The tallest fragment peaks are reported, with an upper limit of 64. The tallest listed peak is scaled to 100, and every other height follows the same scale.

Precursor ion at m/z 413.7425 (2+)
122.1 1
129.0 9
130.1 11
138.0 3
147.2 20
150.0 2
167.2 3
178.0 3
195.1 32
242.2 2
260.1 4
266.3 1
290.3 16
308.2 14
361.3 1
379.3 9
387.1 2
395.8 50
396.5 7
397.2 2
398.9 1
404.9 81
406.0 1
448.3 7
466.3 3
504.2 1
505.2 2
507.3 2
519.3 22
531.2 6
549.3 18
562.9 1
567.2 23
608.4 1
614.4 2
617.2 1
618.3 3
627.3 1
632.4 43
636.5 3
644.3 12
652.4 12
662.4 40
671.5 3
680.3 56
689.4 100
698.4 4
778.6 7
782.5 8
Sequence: HGLASTIK, probability 0.99
PTMs: none
Monoisotopic mass: 825.4709 Da
Precursor error: -0.5 ppm
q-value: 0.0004
Source protein: Spider silk-constituting element SpiCE-NMa1 (SpiCE-NMa1, A0A8X6WFD3)
Protein's organism: Trichonephila clavipes
Residues the ladder does not order: none
Fragment annotation:
y7	689.4
parent-H2O^2+	404.9
b7	680.3
y6	632.4
b7-H2O	662.4
b2	195.1
b6	567.2
y5	519.3
y1	147.2
b6-H2O	549.3
b3-H2O	290.3
b3	308.2
a7	652.4
y1-NH3	130.1
b4	379.3
y1-H2O	129.0
y2	260.1
a2	167.2
b5	466.3
y7-H2O	671.5
b2-NH3	178.0

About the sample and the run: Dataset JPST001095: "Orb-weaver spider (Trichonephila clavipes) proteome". Derived from Trichonephila clavipes. Sample conditions: material: dragline silk. Protease used: trypsin. The instrument was LTQ Orbitrap. Fragment m/z values are accurate only to about 0.5.